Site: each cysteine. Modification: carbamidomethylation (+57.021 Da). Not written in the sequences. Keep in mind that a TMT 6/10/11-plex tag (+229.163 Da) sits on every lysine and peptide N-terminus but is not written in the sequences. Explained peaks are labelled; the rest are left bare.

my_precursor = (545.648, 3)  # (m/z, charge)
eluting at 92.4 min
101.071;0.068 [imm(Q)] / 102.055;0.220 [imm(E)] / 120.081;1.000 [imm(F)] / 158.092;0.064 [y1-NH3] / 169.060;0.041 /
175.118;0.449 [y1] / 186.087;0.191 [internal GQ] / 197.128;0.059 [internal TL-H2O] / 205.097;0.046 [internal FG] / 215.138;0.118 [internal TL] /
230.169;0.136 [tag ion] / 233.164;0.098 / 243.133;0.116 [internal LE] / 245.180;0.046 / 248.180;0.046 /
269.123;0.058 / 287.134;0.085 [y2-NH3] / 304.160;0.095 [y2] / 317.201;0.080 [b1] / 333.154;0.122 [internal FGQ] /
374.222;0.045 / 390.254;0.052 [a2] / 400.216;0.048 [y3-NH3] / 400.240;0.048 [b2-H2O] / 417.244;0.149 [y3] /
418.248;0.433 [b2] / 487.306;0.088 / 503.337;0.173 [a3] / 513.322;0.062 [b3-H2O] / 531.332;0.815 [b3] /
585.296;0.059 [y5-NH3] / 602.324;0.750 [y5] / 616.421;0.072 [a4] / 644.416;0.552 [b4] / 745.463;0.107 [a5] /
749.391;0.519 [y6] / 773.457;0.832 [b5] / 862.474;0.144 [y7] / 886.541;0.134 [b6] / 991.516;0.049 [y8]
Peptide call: STLLELFGQIER (confidence 0.99)
Backbone bonds with an ion: 10 of 11
Source protein: WD repeat-containing protein 37 (Wdr37, Q8CBE3)
Protein's organism: Mus musculus
Precursor neutral mass: 1633.922 Da
Order not fixed by the main ion series: G8-Q9

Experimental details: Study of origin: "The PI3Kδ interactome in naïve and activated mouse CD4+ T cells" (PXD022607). Origin (species): Mus musculus. Recorded for this sample: material: CD4+ T cell blasts; extract: streptavidin affinity purification; mixed: p110δ-AviTag vs control pull-down, unstimulated vs TCR-stimulated. Proteins were proteolysed with trypsin. Instrument and fragmentation method: Q Exactive Plus, HCD.